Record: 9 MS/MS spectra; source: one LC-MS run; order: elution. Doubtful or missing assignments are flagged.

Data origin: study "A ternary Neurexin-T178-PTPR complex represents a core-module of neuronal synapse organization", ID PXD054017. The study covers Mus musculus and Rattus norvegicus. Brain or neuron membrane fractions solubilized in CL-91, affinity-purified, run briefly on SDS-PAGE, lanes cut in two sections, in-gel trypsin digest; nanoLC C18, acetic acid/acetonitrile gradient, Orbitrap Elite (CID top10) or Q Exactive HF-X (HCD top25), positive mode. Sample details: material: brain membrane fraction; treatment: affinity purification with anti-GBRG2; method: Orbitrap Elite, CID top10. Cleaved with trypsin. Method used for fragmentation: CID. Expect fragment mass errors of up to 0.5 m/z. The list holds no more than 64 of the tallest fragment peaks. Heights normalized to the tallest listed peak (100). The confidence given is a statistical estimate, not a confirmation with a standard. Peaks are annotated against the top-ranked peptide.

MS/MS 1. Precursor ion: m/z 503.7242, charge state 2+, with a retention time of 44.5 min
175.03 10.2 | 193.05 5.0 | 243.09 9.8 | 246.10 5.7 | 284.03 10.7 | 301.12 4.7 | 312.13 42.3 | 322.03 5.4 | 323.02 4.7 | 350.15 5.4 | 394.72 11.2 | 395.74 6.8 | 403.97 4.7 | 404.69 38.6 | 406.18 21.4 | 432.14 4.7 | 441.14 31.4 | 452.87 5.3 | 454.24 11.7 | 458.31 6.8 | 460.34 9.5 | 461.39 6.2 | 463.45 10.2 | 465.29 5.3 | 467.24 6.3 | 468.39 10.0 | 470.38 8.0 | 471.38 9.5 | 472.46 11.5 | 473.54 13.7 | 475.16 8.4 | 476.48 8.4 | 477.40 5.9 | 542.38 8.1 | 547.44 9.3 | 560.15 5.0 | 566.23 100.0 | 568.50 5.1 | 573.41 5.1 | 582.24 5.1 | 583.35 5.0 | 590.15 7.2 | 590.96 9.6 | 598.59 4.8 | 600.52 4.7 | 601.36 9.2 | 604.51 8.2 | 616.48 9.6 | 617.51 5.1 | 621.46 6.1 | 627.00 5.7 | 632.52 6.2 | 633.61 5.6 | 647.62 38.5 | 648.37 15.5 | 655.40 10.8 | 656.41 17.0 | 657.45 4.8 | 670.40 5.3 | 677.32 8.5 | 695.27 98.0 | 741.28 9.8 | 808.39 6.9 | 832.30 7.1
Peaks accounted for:
m/z 175.03: y1
m/z 246.10: y2
m/z 406.18: y3
m/z 566.23: y4
m/z 695.27: y5
m/z 808.39: y6
m/z 404.69: y6^2
m/z 312.13: b3
m/z 441.14: b4
m/z 601.36: b5
m/z 832.30: b7
m/z 284.03: a3 or y4^2
What it could be:
- [Formyl]-GLLEC[Carbamidomethyl]C[Carbamidomethyl]AR - strong

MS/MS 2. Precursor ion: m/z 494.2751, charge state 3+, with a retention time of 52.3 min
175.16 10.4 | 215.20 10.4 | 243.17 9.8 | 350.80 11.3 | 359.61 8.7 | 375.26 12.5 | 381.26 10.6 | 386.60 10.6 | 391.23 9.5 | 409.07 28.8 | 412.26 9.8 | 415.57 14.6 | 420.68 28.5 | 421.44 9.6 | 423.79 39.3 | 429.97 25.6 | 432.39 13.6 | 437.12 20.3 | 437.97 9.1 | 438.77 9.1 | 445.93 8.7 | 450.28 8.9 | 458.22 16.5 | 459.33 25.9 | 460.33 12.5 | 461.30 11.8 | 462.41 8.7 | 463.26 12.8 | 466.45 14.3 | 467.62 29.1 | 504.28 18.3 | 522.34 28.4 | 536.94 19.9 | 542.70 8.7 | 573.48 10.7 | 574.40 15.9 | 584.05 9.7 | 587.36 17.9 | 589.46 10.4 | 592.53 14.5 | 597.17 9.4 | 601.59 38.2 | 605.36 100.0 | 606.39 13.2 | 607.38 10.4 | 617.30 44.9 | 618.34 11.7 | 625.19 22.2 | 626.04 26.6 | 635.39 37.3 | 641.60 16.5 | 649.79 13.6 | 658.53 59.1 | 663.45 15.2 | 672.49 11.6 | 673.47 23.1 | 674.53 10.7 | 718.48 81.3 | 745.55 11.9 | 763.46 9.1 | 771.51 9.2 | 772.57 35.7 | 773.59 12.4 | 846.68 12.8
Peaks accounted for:
m/z 175.16: y1
m/z 375.26: y3
m/z 605.36: y5
m/z 718.48: y6
m/z 423.79: y7^2
m/z 536.94: y9^2
m/z 601.59: y10^2
m/z 658.53: y11^2
m/z 522.34: b4
m/z 635.39: b5
m/z 763.46: b6
m/z 459.33: y4-17
m/z 587.36: y5-18
m/z 391.23: b3-18
m/z 504.28: b4-18
m/z 617.30: b5-18
m/z 381.26: a3
m/z 606.39: y5 iso1
What it could be:
- [Formyl]-HNEIIKLETSIR - strong

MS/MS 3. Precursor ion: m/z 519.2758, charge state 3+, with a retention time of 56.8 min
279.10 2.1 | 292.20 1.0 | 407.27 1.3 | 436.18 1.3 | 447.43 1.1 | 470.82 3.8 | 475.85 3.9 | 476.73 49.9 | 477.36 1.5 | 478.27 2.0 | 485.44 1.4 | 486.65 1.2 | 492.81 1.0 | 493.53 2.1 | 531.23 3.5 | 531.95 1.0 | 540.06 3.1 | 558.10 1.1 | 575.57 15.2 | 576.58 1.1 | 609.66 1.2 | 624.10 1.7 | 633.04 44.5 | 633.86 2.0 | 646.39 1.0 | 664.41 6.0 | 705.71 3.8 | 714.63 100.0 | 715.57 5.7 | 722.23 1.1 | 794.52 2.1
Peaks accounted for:
m/z 475.85: y8^2
m/z 540.06: y9^2
m/z 633.04: y11^2
m/z 714.63: y12^2
m/z 476.73: y12^3
m/z 575.57: y10^2 or b11^2
What it could be:
- GAYDAQGTLSK[Carbamidomethyl]IFK - moderate

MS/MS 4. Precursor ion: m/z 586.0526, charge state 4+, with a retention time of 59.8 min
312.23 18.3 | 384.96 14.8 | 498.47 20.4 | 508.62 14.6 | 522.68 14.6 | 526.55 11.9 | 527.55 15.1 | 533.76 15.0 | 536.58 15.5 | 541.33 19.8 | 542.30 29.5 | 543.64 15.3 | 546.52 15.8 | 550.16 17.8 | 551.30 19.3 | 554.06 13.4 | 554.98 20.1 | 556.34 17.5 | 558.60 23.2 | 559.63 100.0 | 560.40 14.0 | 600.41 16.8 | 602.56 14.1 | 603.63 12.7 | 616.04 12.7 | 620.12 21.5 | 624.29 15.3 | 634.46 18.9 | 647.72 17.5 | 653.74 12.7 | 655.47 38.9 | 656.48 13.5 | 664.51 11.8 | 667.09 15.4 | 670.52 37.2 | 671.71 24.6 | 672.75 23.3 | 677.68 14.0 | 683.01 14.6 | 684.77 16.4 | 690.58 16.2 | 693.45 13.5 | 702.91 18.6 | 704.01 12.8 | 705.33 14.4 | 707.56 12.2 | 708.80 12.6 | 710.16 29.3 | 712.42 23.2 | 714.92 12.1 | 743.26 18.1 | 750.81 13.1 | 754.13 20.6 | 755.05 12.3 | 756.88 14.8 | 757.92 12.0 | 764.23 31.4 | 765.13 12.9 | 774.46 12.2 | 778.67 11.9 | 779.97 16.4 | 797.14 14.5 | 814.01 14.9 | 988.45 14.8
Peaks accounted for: no ion series assigned
What it could be: no reliable match

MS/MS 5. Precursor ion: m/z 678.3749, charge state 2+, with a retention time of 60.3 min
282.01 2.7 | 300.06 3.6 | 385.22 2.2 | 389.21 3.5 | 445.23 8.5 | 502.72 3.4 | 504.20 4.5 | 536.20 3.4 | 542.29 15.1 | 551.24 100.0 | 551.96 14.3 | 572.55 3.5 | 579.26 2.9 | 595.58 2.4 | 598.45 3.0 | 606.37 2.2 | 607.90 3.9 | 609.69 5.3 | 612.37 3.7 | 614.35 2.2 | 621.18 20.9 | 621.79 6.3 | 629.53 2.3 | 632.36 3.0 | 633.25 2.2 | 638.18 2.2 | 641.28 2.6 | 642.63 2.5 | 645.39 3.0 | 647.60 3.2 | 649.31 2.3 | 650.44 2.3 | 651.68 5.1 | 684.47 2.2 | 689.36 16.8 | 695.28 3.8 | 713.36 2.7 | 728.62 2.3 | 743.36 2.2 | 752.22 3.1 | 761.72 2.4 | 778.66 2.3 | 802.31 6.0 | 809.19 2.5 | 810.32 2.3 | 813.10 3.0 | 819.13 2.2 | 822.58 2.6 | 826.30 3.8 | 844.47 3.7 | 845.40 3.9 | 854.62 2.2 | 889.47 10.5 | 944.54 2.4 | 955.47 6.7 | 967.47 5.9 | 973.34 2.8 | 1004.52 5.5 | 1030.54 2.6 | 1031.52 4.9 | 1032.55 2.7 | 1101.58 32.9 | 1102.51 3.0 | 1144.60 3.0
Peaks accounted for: no ion series assigned
What it could be: unknown

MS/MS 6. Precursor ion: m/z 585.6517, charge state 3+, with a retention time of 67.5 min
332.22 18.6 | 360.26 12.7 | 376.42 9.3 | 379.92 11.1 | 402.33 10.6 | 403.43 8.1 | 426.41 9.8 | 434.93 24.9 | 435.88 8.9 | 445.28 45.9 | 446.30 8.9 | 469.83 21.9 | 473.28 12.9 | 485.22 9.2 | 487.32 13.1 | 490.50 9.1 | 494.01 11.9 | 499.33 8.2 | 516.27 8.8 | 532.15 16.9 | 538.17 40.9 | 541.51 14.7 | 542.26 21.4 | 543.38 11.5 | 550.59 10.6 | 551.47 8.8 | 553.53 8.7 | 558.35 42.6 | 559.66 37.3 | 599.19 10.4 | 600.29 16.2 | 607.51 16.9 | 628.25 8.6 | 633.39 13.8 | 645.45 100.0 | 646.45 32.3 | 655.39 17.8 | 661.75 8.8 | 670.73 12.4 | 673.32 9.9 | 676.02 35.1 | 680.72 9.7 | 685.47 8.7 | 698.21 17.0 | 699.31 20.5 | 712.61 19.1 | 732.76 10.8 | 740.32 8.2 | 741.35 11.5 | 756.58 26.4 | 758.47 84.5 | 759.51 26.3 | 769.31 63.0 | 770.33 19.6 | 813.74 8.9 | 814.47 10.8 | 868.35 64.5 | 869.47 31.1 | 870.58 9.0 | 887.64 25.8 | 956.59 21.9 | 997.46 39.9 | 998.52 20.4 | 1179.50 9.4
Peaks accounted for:
m/z 332.22: y3
m/z 445.28: y4
m/z 558.35: y5
m/z 645.45: y6
m/z 758.47: y7
m/z 379.92: y7^2
m/z 887.64: y8
m/z 494.01: y9^2
m/z 607.51: y11^2
m/z 676.02: y12^2
m/z 538.17: y14^3
m/z 542.26: b4
m/z 769.31: b6
m/z 868.35: b7
m/z 434.93: b7^2
m/z 997.46: b8
m/z 499.33: b8^2
m/z 712.61: b12^2
m/z 1179.50: b10-18
m/z 741.35: a6 or b13^2
m/z 446.30: y4 iso1
m/z 646.45: y6 iso1
m/z 759.51: y7 iso1
m/z 770.33: b6 iso1
m/z 869.47: b7 iso1
m/z 998.52: b8 iso1
What it could be:
- [Formyl]-DFNHINVELSLLGKK - strong

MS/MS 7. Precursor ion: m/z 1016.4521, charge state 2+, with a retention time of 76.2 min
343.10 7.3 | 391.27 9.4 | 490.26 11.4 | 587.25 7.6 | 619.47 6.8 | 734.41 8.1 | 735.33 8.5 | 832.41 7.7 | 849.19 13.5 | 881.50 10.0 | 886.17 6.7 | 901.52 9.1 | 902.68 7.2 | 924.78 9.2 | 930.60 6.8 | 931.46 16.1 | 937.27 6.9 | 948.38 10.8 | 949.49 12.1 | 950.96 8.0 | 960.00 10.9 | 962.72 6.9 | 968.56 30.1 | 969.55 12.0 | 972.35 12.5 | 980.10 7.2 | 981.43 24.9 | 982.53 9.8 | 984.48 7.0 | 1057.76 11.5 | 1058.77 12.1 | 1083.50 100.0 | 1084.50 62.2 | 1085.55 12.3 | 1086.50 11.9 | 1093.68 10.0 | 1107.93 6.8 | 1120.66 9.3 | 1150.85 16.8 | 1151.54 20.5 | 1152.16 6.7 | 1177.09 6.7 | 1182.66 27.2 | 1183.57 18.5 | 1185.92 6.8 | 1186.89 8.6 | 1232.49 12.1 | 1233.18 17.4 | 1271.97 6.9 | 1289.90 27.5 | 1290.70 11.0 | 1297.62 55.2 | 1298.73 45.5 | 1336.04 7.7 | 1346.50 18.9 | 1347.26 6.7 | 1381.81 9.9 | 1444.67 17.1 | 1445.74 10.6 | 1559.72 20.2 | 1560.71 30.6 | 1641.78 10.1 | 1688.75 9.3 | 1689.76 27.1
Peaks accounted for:
m/z 391.27: y3
m/z 490.26: y4
m/z 619.47: y5
m/z 881.50: y7
m/z 968.56: y8
m/z 1083.50: y9
m/z 1182.66: y10
m/z 1297.62: y11
m/z 1444.67: y12
m/z 1559.72: y13
m/z 1688.75: y14
m/z 901.52: y15^2
m/z 343.10: b3
m/z 587.25: b5
m/z 734.41: b6
m/z 948.38: b8
m/z 832.41: b7-17
m/z 930.60: b8-18
m/z 931.46: b8-17
m/z 969.55: y8 iso1
m/z 1084.50: y9 iso1
m/z 1183.57: y10 iso1
m/z 1298.73: y11 iso1
m/z 1445.74: y12 iso1
What it could be:
- NDLEDFDVDSDFEVLMK via the M+1 peak - very strong

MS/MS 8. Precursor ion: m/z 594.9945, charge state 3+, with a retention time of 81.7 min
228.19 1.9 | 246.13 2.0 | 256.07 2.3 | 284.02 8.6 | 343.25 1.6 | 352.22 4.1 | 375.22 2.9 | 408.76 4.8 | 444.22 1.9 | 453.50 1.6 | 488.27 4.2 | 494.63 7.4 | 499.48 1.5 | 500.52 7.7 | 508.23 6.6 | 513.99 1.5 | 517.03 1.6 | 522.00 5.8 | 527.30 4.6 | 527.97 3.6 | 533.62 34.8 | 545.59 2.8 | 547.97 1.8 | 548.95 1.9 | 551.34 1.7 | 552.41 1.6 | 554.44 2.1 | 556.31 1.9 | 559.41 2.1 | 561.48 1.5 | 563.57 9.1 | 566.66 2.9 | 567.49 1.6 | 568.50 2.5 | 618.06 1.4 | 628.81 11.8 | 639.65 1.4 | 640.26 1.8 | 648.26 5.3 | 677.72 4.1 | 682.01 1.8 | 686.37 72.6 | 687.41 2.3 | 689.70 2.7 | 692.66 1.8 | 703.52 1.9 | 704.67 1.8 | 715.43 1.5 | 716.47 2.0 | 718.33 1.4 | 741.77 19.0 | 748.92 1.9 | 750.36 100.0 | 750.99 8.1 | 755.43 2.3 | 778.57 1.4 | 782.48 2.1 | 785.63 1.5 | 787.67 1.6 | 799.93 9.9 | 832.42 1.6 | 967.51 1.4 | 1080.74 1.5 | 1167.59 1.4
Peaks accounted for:
m/z 375.22: y3
m/z 488.27: y4
m/z 352.22: y6^2
m/z 408.76: y7^2
m/z 508.23: y9^2
m/z 628.81: y11^2
m/z 686.37: y12^2
m/z 750.36: y13^2
m/z 799.93: y14^2
m/z 533.62: y14^3
m/z 284.02: b3
m/z 527.30: b5
m/z 648.26: b12^2
m/z 563.57: y10-18^2
m/z 256.07: a3
m/z 741.77: y13-18^2 or y13-17^2
What it could be:
- [Formyl]-GVVQDLQQAISKLEAR - strong

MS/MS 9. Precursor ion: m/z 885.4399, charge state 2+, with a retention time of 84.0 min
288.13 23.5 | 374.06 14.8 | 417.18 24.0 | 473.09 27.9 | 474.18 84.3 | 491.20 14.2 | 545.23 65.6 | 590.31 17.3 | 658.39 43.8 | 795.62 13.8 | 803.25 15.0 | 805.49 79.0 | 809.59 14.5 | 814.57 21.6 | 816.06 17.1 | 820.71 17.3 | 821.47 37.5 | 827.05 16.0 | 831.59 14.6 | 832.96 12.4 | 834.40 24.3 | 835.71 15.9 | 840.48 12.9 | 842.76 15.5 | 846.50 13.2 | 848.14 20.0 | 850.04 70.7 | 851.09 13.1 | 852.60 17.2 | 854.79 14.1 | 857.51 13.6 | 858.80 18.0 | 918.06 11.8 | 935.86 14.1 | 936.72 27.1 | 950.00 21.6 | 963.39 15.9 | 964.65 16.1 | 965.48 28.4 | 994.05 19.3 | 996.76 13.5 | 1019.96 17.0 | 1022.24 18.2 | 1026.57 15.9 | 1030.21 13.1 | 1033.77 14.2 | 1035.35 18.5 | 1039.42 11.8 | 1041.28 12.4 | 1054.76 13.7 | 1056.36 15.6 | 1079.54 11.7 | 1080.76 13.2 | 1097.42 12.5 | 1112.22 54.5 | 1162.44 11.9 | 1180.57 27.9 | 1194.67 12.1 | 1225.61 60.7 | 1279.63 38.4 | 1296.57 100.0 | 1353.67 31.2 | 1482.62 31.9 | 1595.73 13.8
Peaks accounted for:
m/z 288.13: y2
m/z 417.18: y3
m/z 474.18: y4
m/z 545.23: y5
m/z 658.39: y6
m/z 805.49: y7
m/z 1180.57: y10
m/z 1279.63: y11
m/z 491.20: b4
m/z 590.31: b5
m/z 834.40: b7
m/z 965.48: b8
m/z 1225.61: b10
m/z 1296.57: b11
m/z 1353.67: b12
m/z 1482.62: b13
m/z 1595.73: b14
What it could be:
- [Formyl]-VYTVVDEMFLAGEIR - strong